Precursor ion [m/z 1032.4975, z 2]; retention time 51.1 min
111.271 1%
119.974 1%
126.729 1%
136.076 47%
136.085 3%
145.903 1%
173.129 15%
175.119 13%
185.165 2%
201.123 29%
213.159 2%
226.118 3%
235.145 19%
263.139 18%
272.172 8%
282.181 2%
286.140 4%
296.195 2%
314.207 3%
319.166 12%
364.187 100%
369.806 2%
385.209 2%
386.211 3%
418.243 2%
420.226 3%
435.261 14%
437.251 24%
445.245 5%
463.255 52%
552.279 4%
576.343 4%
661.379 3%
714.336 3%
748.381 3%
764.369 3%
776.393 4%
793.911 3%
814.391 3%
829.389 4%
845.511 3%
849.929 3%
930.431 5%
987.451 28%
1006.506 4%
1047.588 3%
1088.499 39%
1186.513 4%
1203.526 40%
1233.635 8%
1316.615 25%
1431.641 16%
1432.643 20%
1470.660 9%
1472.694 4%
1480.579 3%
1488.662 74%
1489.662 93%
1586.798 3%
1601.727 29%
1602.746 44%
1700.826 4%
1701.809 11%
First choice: SIYVIGDLDTGTNYDYVR (firm)
Modifications: none
Explained intensity: 83%
Backbone bonds with an ion: 14 of 17
Source protein: Gigaxonin (GAN, Q9H2C0)
Residues: 528-545
Observed mass: 2062.980 Da
Order not fixed by the main ion series: S1-I2, N13-Y14, Y16-V17
Annotation:
111.271 1% (n/a)
119.974 1% (n/a)
126.729 1% (n/a)
136.076 47% (imm. Y)
136.085 3% (n/a)
145.903 1% (n/a)
173.129 15% (a2)
175.119 13% (y1)
185.165 2% (internal VI-CO)
201.123 29% (b2)
213.159 2% (internal VI)
226.118 3% (n/a)
235.145 19% (internal YV-CO)
263.139 18% (internal YV)
272.172 8% (n/a)
282.181 2% (n/a)
286.140 4% (internal IGD)
296.195 2% (n/a)
314.207 3% (n/a)
319.166 12% (n/a)
364.187 100% (b3)
369.806 2% (n/a)
385.209 2% (internal VIGD)
386.211 3% (n/a)
418.243 2% (n/a)
420.226 3% (y3-NH3)
435.261 14% (a4)
437.251 24% (y3)
445.245 5% (b4-H2O)
463.255 52% (b4)
552.279 4% (y4)
576.343 4% (b5)
661.379 3% (n/a)
714.336 3% (n/a)
748.381 3% (b7)
764.369 3% (n/a)
776.393 4% (n/a)
793.911 3% (n/a)
814.391 3% (n/a)
829.389 4% (y6)
845.511 3% (n/a)
849.929 3% (n/a)
930.431 5% (y7)
987.451 28% (y8)
1006.506 4% (n/a)
1047.588 3% (n/a)
1088.499 39% (y9)
1186.513 4% (y10-NH3)
1203.526 40% (y10)
1233.635 8% (n/a)
1316.615 25% (y11)
1431.641 16% (y12)
1432.643 20% (y12 M+1)
1470.660 9% (y13-H2O)
1472.694 4% (n/a)
1480.579 3% (n/a)
1488.662 74% (y13)
1489.662 93% (y13 M+1)
1586.798 3% (n/a)
1601.727 29% (y14)
1602.746 44% (n/a)
1700.826 4% (y15)
1701.809 11% (n/a)

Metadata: organism=Homo sapiens. The spectra were recorded with HCD fragmentation.